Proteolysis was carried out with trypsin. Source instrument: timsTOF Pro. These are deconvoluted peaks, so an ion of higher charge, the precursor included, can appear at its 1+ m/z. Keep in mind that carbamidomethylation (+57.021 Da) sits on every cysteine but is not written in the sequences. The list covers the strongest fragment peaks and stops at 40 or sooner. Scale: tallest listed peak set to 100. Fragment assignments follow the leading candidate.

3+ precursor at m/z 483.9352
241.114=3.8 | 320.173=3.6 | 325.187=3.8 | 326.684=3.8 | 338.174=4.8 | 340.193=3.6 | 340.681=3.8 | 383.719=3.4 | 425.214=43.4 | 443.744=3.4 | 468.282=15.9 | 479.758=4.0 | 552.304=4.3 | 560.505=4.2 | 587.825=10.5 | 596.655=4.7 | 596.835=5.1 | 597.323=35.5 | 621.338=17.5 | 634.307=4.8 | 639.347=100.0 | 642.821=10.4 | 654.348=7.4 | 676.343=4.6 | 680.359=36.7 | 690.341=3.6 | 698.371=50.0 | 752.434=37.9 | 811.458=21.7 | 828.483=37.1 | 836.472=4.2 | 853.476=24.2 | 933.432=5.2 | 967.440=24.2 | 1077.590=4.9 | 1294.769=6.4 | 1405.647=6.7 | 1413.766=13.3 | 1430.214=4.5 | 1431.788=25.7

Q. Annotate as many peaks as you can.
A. 425.214 y3 +SYR; 639.347 y4 +K[hydroxyisobutyryl]; 320.173 y4 2+; 752.434 y5 +L; 853.476 y6 +T; 596.835 y9 2+ +PLE; 468.282 b4; 597.323 b5 +E; 698.371 b6 +T; 811.458 b7 +L; 621.338 y4-H2O; 1077.590 y8-H2O; 587.825 y9-H2O 2+; 338.174 b3-NH3; 680.359 b6-H2O; 340.681 b6-H2O 2+

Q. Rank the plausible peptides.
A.
- KEPLETLK[hydroxyisobutyryl]SYR (90%)

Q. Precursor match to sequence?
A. From the calculated m/z, 483.9364, an error of -2.6 ppm follows.